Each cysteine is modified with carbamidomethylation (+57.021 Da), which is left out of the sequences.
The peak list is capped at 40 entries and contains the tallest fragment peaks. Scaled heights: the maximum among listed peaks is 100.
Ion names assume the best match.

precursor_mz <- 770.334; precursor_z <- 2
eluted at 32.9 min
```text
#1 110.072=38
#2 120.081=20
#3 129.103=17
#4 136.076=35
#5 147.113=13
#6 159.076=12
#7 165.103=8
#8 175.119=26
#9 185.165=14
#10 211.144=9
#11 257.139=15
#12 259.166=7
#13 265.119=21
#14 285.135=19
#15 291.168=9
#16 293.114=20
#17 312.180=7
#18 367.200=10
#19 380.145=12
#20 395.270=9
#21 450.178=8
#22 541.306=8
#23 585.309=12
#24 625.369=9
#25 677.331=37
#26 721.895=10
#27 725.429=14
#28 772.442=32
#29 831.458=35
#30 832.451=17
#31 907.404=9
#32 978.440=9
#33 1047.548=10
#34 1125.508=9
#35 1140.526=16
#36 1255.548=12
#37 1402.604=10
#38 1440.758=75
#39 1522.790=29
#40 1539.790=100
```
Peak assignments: 110.072 imm. H | 120.081 imm. F | 136.076 imm. Y | 175.119 y1 | 257.139 a2 | 285.135 b2 | 312.180 y2 | 978.440 y8-H2O | 1140.526 y10 | 1255.548 y11 | 1402.604 y12
Ranked matches: {"HFDGSYSTFGEHR": "fairly high, 90%"}
PTMs: none | Chemical formula: C68H90N20O22 | Calculated monoisotopic mass: 1538.6539 Da | Share of listed intensity explained: 27% | Bond coverage: 5 of 12 | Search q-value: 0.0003 | Source protein: Alpha-2-macroglobulin (A2M, Q7SIH1) | Position in protein: 1057-1069 | Taxon: Bos taurus | Residues whose order the peaks leave open: G4-E11

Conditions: Taxon: Ovis aries. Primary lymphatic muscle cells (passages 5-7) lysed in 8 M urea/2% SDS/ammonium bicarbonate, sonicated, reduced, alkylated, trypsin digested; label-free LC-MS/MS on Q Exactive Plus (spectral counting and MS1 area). The sample: material: primary lymphatic muscle cells (cultured); medium: DMEM high glucose with 10% fetal bovine serum; pooling: cells pooled from three sheep by leg of origin. The peptides result from digestion with trypsin.